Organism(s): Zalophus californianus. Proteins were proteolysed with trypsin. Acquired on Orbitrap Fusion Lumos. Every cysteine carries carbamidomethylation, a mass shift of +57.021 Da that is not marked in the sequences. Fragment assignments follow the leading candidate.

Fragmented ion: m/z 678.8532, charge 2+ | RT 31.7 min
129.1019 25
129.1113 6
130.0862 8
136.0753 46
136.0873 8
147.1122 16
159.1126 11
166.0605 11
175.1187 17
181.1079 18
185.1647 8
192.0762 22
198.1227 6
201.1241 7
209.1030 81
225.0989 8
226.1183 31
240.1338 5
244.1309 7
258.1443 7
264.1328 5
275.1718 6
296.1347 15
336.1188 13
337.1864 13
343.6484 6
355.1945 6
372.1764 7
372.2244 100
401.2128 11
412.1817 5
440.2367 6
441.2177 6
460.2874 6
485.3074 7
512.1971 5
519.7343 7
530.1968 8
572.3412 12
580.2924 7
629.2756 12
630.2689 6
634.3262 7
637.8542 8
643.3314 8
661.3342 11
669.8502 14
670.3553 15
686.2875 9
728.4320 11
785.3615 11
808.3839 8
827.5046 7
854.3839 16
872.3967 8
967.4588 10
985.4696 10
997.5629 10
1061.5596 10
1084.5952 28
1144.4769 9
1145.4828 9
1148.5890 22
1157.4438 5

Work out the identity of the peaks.
y1 +K 147.1122, y2 +Q 275.1718, y3 +P 372.2244, y4 +L 485.3074, y5 +S 572.3412, y7 +GV 728.4320, y8 +V 827.5046, y10 +SM[Oxidation] 1061.5596, y11 +S 1148.5890, y12++ +H 643.3314, b2 +AH 209.1030, b3 +S 296.1347, b5 +SM[Oxidation] 530.1968, b6 +V 629.2756, b7 +G 686.2875, b7++ 343.6484, b8 +V 785.3615, b9 +S 872.3967, b10 +L 985.4696, y1-H2O 129.1019, y1-NH3 130.0862, y2-NH3 258.1443, y3-NH3 355.1945, y10-CH4SO 997.5629, y11-CH4SO 1084.5952, y12-H2O++ 634.3262, b5-H2O 512.1971, b9-H2O 854.3839, b10-H2O 967.4588, a2 181.1079, prec-H2O++ 669.8502, internal PQ-CO 198.1227, internal SL 201.1241, internal HS 225.0989, internal PQ 226.1183, internal GVS 244.1309, prec-H2O++ isotope 670.3553

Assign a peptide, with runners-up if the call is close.
* AHSSM[Oxidation]VGVSLPQK	almost certain

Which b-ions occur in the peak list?
b2, b3, b5, b6, b7, b8, b9 and b10.

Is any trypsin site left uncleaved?
No missed sites.

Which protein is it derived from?
Phosphoglycerate kinase (PGK1, A0A6J2E8T3), residues 172 to 184.